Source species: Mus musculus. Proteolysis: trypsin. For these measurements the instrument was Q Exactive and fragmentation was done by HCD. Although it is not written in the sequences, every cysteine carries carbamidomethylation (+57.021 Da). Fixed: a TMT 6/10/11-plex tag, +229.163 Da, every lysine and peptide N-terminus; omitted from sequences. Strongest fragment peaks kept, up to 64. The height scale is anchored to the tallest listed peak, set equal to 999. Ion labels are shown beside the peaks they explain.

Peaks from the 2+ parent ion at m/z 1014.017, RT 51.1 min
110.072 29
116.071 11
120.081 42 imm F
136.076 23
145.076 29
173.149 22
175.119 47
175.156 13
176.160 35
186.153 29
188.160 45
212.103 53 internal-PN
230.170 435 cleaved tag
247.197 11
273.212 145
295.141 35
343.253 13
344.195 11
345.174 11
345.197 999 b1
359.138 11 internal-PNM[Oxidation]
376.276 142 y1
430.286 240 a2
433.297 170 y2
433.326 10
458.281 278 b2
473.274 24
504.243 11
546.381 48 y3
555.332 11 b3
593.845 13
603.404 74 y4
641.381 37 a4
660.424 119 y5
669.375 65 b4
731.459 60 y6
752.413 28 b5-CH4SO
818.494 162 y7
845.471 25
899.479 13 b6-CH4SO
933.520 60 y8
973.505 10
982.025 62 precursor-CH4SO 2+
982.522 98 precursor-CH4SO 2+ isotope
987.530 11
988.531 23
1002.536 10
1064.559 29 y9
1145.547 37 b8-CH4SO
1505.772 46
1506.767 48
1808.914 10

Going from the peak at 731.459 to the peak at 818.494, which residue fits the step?
Between the peaks lies a gap of 87.035, matching serine (S), for which the residue mass is 87.032.

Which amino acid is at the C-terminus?
Lysine [K].

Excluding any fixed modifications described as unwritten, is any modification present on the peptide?
Yes. Modification(s): oxidation on M5.

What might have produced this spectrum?
DIPNM[Oxidation]FMDSAGGLGK - probable

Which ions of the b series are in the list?
b1, b2, b3 and b4.

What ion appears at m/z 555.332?
For m/z 555.332, the assignment is b3: the first 3 residues (DIP), charge 1+.

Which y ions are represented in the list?
y1, y2, y3, y4, y5, y6, y7, y8 and y9.